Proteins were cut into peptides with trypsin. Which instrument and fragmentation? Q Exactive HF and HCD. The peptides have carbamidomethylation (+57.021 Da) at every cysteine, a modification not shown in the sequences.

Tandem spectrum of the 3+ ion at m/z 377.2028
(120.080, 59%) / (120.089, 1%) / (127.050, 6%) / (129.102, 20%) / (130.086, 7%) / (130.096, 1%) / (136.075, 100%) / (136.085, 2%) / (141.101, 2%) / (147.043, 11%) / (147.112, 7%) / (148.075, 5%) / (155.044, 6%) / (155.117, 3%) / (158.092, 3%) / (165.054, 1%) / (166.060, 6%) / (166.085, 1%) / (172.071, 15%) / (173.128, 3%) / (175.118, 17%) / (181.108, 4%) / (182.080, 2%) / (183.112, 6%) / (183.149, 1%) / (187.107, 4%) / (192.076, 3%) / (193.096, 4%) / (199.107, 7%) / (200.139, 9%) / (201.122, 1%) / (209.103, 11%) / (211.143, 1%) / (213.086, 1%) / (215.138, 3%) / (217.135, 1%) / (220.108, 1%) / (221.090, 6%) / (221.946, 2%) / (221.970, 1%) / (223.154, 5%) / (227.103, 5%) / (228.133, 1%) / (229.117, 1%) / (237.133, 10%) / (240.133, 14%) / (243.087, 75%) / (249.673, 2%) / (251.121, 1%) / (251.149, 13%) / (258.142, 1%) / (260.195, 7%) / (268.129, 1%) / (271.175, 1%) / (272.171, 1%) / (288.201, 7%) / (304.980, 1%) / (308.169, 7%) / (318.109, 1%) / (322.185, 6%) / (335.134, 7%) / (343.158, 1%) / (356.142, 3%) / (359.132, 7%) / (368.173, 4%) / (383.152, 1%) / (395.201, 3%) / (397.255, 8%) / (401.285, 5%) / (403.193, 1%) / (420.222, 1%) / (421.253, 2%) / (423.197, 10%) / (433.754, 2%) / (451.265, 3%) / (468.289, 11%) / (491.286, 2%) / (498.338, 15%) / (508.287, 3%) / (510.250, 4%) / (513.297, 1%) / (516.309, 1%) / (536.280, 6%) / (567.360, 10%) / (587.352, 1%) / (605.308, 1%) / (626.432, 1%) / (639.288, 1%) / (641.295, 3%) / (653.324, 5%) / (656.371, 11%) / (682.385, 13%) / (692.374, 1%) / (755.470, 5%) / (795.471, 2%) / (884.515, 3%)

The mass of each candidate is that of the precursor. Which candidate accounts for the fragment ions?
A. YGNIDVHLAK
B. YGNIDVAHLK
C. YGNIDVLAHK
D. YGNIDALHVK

Option B.

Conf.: very strong
Peak labels:
- 129.102: y1-H2O
- 130.086: y1-NH3
- 136.075: immonium Y
- 147.112: y1
- 193.096: a2
- 221.090: b2
- 260.195: y2
- 308.169: int VAH
- 318.109: b3-NH3
- 322.185: int AHL
- 335.134: b3
- 343.158: int NID
- 397.255: y3
- 421.253: int VAHL
- 423.197: int DVAH
- 451.265: y4-NH3
- 468.289: y4
- 567.360: y5
- 682.385: y6
- 795.471: y7